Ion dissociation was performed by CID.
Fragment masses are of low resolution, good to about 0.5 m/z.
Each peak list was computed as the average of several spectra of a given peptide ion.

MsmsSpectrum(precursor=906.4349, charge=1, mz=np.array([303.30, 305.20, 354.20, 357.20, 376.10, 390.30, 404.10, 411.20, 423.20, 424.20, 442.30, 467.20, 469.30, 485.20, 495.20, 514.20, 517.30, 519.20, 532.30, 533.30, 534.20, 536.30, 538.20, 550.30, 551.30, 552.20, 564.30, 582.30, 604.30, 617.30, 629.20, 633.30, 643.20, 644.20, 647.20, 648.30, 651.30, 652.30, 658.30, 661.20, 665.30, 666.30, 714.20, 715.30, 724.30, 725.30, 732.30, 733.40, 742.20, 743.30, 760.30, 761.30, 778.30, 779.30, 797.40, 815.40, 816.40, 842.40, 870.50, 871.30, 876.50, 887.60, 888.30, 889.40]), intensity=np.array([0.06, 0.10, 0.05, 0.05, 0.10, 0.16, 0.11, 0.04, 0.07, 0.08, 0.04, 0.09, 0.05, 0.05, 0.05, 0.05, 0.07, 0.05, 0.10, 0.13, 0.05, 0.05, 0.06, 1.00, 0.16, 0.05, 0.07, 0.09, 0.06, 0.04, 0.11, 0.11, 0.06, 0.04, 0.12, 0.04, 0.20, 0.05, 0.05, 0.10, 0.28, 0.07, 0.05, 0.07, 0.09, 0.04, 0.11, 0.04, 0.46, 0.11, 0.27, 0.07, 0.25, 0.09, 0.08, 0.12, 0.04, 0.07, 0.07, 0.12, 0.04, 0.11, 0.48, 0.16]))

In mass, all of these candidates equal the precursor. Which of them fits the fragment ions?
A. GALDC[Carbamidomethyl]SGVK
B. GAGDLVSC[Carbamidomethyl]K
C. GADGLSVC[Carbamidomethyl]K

Answer: A
Matched b and y ion counts: 10 for A, 2 for B and 2 for C.

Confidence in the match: 99%
Marked peaks: 550.30: y5+; 888.30: parent-H2O+; 742.20: b8-H2O+; 665.30: y6+; 760.30: b8+; 778.30: y7+; 551.30: y5+ M+1; 390.30: y4+; 647.20: y6-H2O+; 732.30: a8+; 633.30: a7+; 743.30: b8-H2O+ M+1; 661.20: b7+; 532.30: y5-H2O+; 779.30: y7+ M+1; 666.30: y6+ M+1; 761.30: b8+ M+1; 648.30: y6-H2O+ M+1